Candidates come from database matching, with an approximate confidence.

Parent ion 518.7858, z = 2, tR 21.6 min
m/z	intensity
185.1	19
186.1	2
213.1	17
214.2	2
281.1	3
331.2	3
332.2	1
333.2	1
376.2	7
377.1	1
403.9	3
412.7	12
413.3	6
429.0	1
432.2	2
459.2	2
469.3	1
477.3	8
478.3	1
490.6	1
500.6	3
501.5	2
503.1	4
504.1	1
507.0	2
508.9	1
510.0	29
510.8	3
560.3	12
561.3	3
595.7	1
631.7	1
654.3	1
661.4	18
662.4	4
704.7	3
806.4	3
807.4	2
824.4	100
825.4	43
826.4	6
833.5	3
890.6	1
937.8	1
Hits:
* VIYTGK[Acetyl]EGK (confidence 99%)
Chemical formula: C47H77N11O15; Monoisotopic mass: 1035.5601 Da; Precursor mass error: -2.9 ppm; Share of listed intensity explained: 83%; Backbone bonds with an ion: 4 of 8; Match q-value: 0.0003; Observed mass: 1035.557 Da; Order taken from the database: V1-I2, G5-E7, G8-K9
Assigned peaks: {"a2": 185.1, "b2": 213.1, "y6(2+)": 331.2, "b3": 376.2, "b3 isotope": 377.1, "y7(2+)": 412.7, "b4": 477.3, "b4 isotope": 478.3, "precursor-H2O(2+)": 510.0, "y5": 560.3, "y5 isotope": 561.3, "y6": 661.4, "y6 isotope": 662.4, "y7-H2O": 806.4, "y7": 824.4, "y7 isotope": 825.4, "b7": 833.5}

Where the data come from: Peptides were generated by digestion with trypsin. Data were collected with CID fragmentation on LTQ Orbitrap Elite. Fragments were measured at unit resolution, so match them within 0.5 m/z.